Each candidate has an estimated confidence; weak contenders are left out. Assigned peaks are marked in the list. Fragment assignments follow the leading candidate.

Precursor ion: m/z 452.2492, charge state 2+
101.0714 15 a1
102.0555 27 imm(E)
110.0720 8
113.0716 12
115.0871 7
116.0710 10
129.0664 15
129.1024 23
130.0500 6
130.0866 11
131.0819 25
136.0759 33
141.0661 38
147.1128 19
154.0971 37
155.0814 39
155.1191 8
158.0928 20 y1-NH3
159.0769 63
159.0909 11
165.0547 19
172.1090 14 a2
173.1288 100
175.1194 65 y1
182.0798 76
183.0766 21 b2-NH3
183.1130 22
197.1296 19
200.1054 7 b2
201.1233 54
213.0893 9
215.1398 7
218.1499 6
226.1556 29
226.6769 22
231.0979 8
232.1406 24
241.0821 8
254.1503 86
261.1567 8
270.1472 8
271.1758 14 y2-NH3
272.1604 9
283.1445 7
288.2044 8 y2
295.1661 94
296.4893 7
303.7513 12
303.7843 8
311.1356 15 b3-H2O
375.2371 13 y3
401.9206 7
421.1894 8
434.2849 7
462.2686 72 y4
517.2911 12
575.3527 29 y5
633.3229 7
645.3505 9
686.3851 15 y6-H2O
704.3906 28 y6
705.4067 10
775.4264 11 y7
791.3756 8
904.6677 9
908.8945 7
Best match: QAEISSLR
Assignment confidence: 99%
Modifications: none | Mass error: +1.9 ppm | Protein match: Ubiquitin carboxyl-terminal hydrolase (Uch-L5, Q9XZ61) | Residues: 252-259 | Organism: Drosophila melanogaster | Precursor neutral mass: 902.484 Da | Stretches of unproven order: none

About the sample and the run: The sample is from Drosophila melanogaster. The proteins underwent trypsin digestion. The measurements used Q Exactive as the mass spectrometer and HCD for fragmentation.